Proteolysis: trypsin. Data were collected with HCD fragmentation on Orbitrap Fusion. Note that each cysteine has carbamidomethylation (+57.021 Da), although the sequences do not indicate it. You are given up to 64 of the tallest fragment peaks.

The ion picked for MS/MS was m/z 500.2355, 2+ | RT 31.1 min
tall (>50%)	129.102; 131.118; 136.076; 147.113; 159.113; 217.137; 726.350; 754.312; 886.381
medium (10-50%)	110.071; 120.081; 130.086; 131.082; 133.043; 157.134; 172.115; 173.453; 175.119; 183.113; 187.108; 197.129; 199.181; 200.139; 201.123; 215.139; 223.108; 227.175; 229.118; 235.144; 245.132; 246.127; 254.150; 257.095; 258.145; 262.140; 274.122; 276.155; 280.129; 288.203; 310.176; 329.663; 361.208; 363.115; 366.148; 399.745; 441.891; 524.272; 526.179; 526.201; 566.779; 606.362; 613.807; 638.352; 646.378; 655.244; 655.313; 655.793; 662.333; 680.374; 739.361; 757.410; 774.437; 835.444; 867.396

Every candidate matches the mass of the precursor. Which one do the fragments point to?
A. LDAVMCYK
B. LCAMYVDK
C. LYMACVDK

B, i.e. LCAMYVDK.

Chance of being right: 0.99
Annotated peaks: y1-H2O (129.102), y1-NH3 (130.086), immonium C(cam) (133.043), immonium Y (136.076), y1 (147.113), a2 (246.127), y2 (262.140), b2 (274.122), y3 (361.208), int(CAM) (363.115), int(AMY) (366.148), y4 (524.272), int(CAMY) (526.179), y5 (655.313), y6 (726.350), y7 (886.381)